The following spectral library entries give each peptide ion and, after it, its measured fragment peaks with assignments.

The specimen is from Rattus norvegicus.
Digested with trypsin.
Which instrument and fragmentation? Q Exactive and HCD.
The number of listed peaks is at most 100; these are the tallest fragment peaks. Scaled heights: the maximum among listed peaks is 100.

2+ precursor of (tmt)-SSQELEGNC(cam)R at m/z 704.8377
102.055: 8 = imm(E)
112.051: 3
112.087: 12 = imm(R-NH3)
113.071: 4
115.087: 4
116.071: 5
132.077: 3
133.043: 16 = imm(C(cam))
139.278: 4
139.389: 4
157.108: 3 = y1-H2O
158.092: 17 = y1-NH3
172.071: 4 = internal GN
173.149: 15
175.119: 41 = y1
175.156: 4
186.153: 9
188.159: 9
203.059: 6
216.098: 4 = internal SQ
230.170: 98 = intact tag
242.059: 3
243.134: 4 = internal EL
275.080: 4 = internal NC(cam)
275.117: 4
283.103: 6
287.192: 3
289.207: 18 = a1
293.127: 3
300.112: 6
300.130: 3
301.096: 5
317.202: 34 = b1
318.123: 29 = y2-NH3
331.171: 5
332.102: 5 = internal GNC(cam)
335.149: 12 = y2
345.140: 4 = internal SQE
354.166: 3
376.240: 10 = a2
376.275: 25
386.224: 4 = b2-H2O
387.714: 4
404.234: 21 = b2
415.139: 6
421.260: 5
432.166: 15 = y3-NH3
449.194: 4 = y3
471.177: 3
472.160: 8
489.187: 13 = y4-NH3
489.359: 23
504.297: 13 = a3
506.214: 89 = y4
514.283: 4 = b3-H2O
532.293: 31 = b3
601.204: 4
617.783: 4
618.229: 5 = y5-NH3
633.340: 26 = a4
635.256: 16 = y5
650.326: 4
659.333: 14
661.335: 100 = b4
683.826: 3
687.316: 4
687.423: 3
689.831: 7
695.832: 30 = parent-H2O 2+
731.312: 4 = y6-NH3
746.424: 13 = a5
748.340: 37 = y6
756.406: 3 = b5-H2O
774.419: 50 = b5
859.369: 3 = y7-H2O
875.465: 14 = a6
877.383: 19 = y7
885.448: 3 = b6-H2O
903.461: 51 = b6
960.482: 19 = b7
977.507: 4
988.414: 7 = y8-NH3
1005.439: 11 = y8
1029.505: 4
1046.528: 6 = a8
1056.512: 3 = b8-H2O
1074.529: 22 = b8
1092.472: 32 = y9
1161.491: 4
1179.505: 36
1206.560: 6
1216.500: 3
1218.512: 5
1233.525: 8
1234.527: 15
1236.527: 18
1250.541: 28
1251.542: 64
1253.551: 82
1254.550: 94
Est. probability: 99%

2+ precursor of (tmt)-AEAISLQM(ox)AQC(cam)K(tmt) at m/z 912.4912
110.881: 5
118.960: 5
132.434: 5
138.146: 5
138.325: 6
143.517: 5
143.577: 6
147.315: 7
147.324: 13
147.333: 29
147.342: 49
147.352: 14
147.361: 11
147.370: 7
147.379: 7
147.405: 7
147.602: 6
149.520: 6
169.077: 6
178.221: 27
178.231: 100
186.152: 7
197.194: 7
213.437: 7
230.170: 100 = intact tag
230.182: 11
260.115: 8
273.212: 35 = a1
274.878: 7
301.207: 39 = b1
322.144: 7
325.001: 7
354.317: 8
375.687: 7
376.275: 33 = y1
402.255: 30 = a2
430.250: 83 = b2
473.292: 16 = a3
501.286: 92 = b3
536.305: 33 = y2
586.374: 9 = a4
614.368: 47 = b4
664.366: 12 = y3
673.213: 9
673.404: 9 = a5
683.392: 17 = b5-H2O
701.401: 66 = b5
735.404: 34 = y4
796.475: 27 = b6-H2O
814.484: 15 = b6
818.438: 29 = y5-CH4SO
831.511: 8
837.969: 15
880.492: 60 = parent-CH4SO 2+
942.545: 41 = b7
946.497: 16 = y6-CH4SO
1059.583: 19 = y7-CH4SO
1146.615: 36 = y8-CH4SO
1604.844: 15
1823.433: 9
Est. probability: 99%

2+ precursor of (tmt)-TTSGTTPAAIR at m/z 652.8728
112.087: 2 = imm(R-NH3)
115.086: 2
116.070: 4
141.102: 1 = internal PA-CO
156.113: 1
157.133: 2 = internal AI-CO
158.092: 8 = y1-NH3
169.097: 7 = internal PA
173.149: 8
175.119: 45 = y1
175.127: 2
178.228: 21
185.128: 2 = internal AI
186.153: 5
230.170: 38 = intact tag
230.182: 2
240.134: 13 = internal PAA
271.176: 9 = y2-NH3
287.190: 6
288.203: 1 = y2
303.222: 12 = a1
325.223: 3
329.146: 1
330.180: 1
331.217: 16 = b1
341.181: 2 = internal TPAA
342.213: 6 = y3-NH3
353.218: 2 = internal PAAI
358.692: 2
359.239: 2 = y3
371.699: 6
380.705: 10
388.240: 2
404.270: 2 = a2
416.223: 1
429.231: 10
430.193: 1
430.275: 1 = y4
432.265: 9 = b2
438.236: 2
467.297: 3
473.756: 3
485.308: 2
491.302: 2 = a3
510.303: 14 = y5-NH3
519.297: 8 = b3
527.329: 14 = y5
560.360: 4
576.317: 7 = b4
608.845: 2
611.348: 2 = y6-NH3
621.853: 7
628.378: 5 = y6
630.858: 50
633.338: 2
637.871: 1
643.866: 18 = parent-H2O 2+
649.371: 8 = a5
659.354: 6 = b5-H2O
677.367: 17 = b5
716.379: 1
729.413: 1
734.384: 11
750.418: 7 = a6
760.403: 15 = b6-H2O
777.412: 1
778.413: 48 = b6
778.495: 2
786.445: 10 = y8
829.450: 2
873.476: 19 = y9
902.478: 3
918.507: 5 = a8
930.497: 6
945.510: 1
946.501: 21 = b8
956.513: 2 = y10-H2O
973.516: 5
974.525: 34 = y10
989.545: 4 = a9
1017.539: 26 = b9
1031.543: 6
1062.567: 2
1070.566: 2
1075.573: 24
1086.582: 1
1088.572: 3
1103.579: 1
1104.583: 4
1105.595: 13
1106.593: 18
1114.583: 4
1130.614: 7 = b10
1132.598: 13
1133.586: 2
1146.596: 1
1147.615: 13
1148.612: 24
1149.620: 60
1150.617: 100
Est. probability: 99%

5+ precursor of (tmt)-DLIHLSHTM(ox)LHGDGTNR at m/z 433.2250
110.071: 100 = imm(H)
110.077: 2
112.087: 3 = imm(R-NH3)
138.066: 2
158.092: 2 = y1-NH3
166.061: 3
167.092: 1 = internal HG-CO
173.055: 1 = internal GD
173.149: 3
175.119: 12 = y1
178.133: 3
178.224: 5
178.234: 3
179.093: 2
195.087: 3 = internal HG
197.102: 3 = internal SH-CO
207.087: 1 = internal SH-H2O
223.155: 11 = internal IH-CO
224.126: 5
225.098: 7 = internal SH
230.170: 10 = intact tag
234.123: 2
238.082: 1
239.112: 1 = internal HT
251.150: 10 = internal IH
255.108: 6
272.135: 8 = y2-NH3
273.212: 6
279.642: 2
288.493: 1
289.161: 9 = y2
302.160: 1
308.135: 1
310.113: 3 = internal HGD
320.170: 1 = internal HLS-H2O
321.159: 2
334.187: 1
338.182: 3 = internal HLS
339.873: 9
340.717: 2
344.194: 3
345.196: 62 = b1
354.715: 11 = b4 2+
362.166: 1
363.711: 2
367.551: 2
368.210: 1
369.667: 2 = y7-H2O 2+
373.182: 1 = y3-NH3
376.274: 1
378.672: 11 = y7 2+
390.209: 5 = y3
395.231: 1
395.889: 1
403.207: 1
404.896: 2
429.219: 1 = y4-H2O
430.204: 2 = y4-NH3
430.286: 20 = a2
439.230: 1 = internal LSHT
445.770: 2 = b6-H2O 2+
447.230: 34 = y4
454.774: 4 = b6 2+
457.276: 1
458.280: 43 = b2
471.312: 4
475.309: 1
500.300: 1
509.305: 3
514.296: 1 = b7-H2O 2+
523.304: 2 = b7 2+
543.369: 7 = a3
557.350: 1
562.257: 7 = y5
571.365: 32 = b3
601.268: 4 = y6-H2O
606.845: 1
615.346: 2
619.278: 24 = y6
680.429: 1 = a4
708.425: 6 = b4
738.323: 1 = y7-H2O
756.337: 8 = y7
821.504: 1 = b5
869.420: 3 = y8
908.534: 2 = b6
952.459: 1 = y9-CH4SO
1053.508: 3 = y10-CH4SO
Est. probability: 99%

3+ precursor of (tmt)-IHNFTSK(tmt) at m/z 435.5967
104.053: 2
104.689: 1
110.068: 3
110.072: 75 = imm(H)
116.071: 3
120.081: 75 = imm(F)
149.104: 1
157.031: 2
158.092: 8
173.149: 6
174.976: 2
175.086: 2
175.119: 17
176.107: 3
217.097: 6
218.665: 3
219.563: 1
221.128: 2 = internal FT-CO
226.663: 69
230.170: 73 = intact tag
234.123: 13 = internal NF-CO
234.759: 2
238.439: 2
240.660: 70 = b2 2+
240.669: 1
240.673: 2
247.580: 1
249.122: 2 = internal FT
249.173: 10
251.877: 2
252.109: 2 = internal HN
262.119: 3 = internal NF
262.182: 3
270.648: 2
271.151: 2
274.678: 1
275.169: 3
283.684: 8
289.133: 3
297.682: 99 = b3 2+
300.135: 2
315.259: 30 = a1
328.128: 2
342.251: 2
343.254: 72 = b1
345.197: 3
348.705: 42
357.218: 14
365.230: 2
370.741: 1
371.215: 7 = b4 2+
376.276: 43 = y1
379.375: 2
390.222: 2
398.781: 2
399.229: 6
400.621: 3
400.647: 3
400.842: 3
400.890: 10
400.917: 7
401.197: 2
403.228: 2
404.220: 3
409.564: 2
412.735: 3 = b5-H2O 2+
423.915: 2
445.297: 2 = y2-H2O
452.317: 18 = a2
463.307: 100 = y2
478.286: 3
480.313: 95 = b2
524.331: 2
537.321: 2
546.346: 3 = y3-H2O
547.305: 2
564.313: 3
564.355: 66 = y3
565.317: 10
573.308: 6
579.813: 2
594.357: 27 = b3
641.309: 3
711.425: 14 = y4
715.355: 13
721.405: 2
741.423: 2 = b4
825.467: 2 = y5
863.778: 2
1344.437: 2
Est. probability: 99%